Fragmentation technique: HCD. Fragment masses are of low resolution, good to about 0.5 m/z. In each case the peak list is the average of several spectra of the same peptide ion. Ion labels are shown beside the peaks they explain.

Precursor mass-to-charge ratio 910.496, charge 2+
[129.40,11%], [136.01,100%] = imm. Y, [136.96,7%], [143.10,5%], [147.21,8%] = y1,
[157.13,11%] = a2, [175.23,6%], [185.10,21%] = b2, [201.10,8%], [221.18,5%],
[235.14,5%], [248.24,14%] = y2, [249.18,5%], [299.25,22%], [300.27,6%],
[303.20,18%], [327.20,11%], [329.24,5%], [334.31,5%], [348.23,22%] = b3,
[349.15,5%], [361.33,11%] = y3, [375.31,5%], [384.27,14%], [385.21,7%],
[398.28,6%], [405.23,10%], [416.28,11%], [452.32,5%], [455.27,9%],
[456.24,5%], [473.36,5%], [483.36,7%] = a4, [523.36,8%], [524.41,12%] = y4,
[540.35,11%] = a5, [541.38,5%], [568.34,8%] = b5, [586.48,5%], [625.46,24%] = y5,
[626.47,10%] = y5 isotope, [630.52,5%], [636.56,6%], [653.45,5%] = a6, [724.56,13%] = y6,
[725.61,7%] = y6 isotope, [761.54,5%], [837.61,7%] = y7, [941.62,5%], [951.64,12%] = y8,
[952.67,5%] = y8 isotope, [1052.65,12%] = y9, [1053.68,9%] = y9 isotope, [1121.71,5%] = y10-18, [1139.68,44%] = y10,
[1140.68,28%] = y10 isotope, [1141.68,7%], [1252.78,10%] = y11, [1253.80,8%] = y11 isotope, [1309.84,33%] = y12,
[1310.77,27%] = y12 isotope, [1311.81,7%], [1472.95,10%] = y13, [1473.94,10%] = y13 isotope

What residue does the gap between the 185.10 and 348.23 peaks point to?
Observed 163.13, residue mass 163.06, matched to tyrosine (Y).

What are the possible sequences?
{"LAYYGISTNLVTYLTK": "99%"}

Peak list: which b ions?
b2, b3 and b5.